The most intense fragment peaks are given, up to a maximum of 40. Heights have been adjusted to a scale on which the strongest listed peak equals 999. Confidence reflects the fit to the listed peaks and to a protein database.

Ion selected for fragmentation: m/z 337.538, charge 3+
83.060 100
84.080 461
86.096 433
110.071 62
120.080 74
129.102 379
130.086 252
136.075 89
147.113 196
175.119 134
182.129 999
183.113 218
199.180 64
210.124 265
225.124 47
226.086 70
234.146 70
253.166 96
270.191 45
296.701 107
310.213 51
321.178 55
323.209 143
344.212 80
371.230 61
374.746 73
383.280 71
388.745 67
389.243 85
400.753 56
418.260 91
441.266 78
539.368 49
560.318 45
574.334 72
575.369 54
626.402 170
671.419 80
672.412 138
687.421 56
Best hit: (pyro)-QVLIRPSSK (prob. 50%); else (pyro)-QVLLRPSSK (prob. 50%)
Observed mass: 1009.592 Da
Fragment matches (first sequence):
* 84.080 = immonium K-17
* 86.096 = immonium L/I
* 129.102 = y_1-18
* 130.086 = y_1-17
* 183.113 = a_2
* 147.113 = y_1
* 672.412 = b_6-18
* 344.212 = y_6^2
* 574.334 = y_5
* 383.280 = int. LIR
* 234.146 = y_2
* 400.753 = y_7^2
* 687.421 = y_6
* 321.178 = y_3
* 575.369 = b_5-18

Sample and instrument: Recorded for this sample: organism: Saccharomyces cerevisiae. The peptides result from digestion with trypsin. The experiment used HCD for fragmentation.